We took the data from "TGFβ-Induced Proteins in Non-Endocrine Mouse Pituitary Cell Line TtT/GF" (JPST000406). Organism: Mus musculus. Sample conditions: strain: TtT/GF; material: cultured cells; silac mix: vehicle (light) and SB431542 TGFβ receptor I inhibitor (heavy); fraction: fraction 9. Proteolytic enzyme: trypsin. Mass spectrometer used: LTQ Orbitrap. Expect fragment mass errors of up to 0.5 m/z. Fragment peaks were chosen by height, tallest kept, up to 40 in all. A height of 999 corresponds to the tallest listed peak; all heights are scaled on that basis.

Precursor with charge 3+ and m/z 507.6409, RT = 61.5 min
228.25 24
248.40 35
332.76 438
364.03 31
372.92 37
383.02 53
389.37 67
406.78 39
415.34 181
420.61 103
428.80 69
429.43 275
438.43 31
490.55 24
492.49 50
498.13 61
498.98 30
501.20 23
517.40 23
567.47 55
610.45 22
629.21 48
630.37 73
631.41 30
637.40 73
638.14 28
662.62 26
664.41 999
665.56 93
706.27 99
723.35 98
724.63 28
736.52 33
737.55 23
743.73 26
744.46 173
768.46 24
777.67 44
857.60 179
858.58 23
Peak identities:
  438.43 y(4)
  567.47 y(5) +E
  664.41 y(6) +P
  332.76 y(6)^2
  777.67 y(7) +L
  389.37 y(7)^2
  637.40 y(12)^2
  248.40 b(2) +LK(+6)
  517.40 b(5) +GPD
  630.37 b(6) +I
  744.46 b(7) +N
  372.92 b(7)^2
  857.60 b(8) +L
  429.43 b(8)^2
  420.61 b(8)-H2O^2
  631.41 b(6) isotope
  665.56 y(6) isotope
  858.58 b(8) isotope
Top hit: LK(+6)GPDINLPEVSVK(+6)
Posterior probability: 0.99
Chemical formula: C56[13C]12H117N17O21; Monoisotopic mass: 1519.9013 Da; Share of listed intensity explained: 73%; Backbone bonds with an ion: 7 of 13; Protein's organism: Mus musculus; Stretches of unproven order: L1-K2, G3-D5, V11-K14